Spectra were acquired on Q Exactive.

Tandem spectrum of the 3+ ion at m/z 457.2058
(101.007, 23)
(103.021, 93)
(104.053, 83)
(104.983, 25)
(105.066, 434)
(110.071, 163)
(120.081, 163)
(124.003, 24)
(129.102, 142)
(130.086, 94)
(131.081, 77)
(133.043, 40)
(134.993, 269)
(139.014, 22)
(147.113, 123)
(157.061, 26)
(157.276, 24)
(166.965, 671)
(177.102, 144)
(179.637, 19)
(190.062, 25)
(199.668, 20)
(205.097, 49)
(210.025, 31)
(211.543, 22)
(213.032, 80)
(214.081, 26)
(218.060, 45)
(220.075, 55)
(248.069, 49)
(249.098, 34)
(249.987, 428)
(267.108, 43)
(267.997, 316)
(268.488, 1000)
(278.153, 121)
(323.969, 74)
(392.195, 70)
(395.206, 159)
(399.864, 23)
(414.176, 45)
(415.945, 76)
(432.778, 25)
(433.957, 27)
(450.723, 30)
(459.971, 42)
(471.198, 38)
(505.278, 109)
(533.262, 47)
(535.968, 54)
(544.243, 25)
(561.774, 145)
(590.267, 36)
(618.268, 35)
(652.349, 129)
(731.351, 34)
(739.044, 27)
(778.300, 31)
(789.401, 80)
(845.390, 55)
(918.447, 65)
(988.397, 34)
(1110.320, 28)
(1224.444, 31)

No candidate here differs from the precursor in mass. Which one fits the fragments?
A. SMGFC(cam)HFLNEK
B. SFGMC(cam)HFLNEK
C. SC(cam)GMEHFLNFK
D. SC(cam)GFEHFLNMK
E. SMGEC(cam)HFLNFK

D. In terms of matched b and y ions, the counts are 1 for A, 1 for B, 4 for C, 11 for D and 1 for E.

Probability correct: 99%
Ions assigned:
  104.05 immonium M
  110.07 immonium H
  120.08 immonium F
  129.10 y1-H2O+
  130.09 y1-NH3+
  133.04 immonium C(cam)
  147.11 y1+
  220.08 a2+
  248.07 b2+
  278.15 y2+
  392.20 y3+
  395.21 y6++
  414.18 int FEH
  450.72 y7-H2O++
  471.20 int GFEH
  505.28 y4+
  533.26 y8++
  561.77 y9++
  652.35 y5+
  789.40 y6+
  918.45 y7+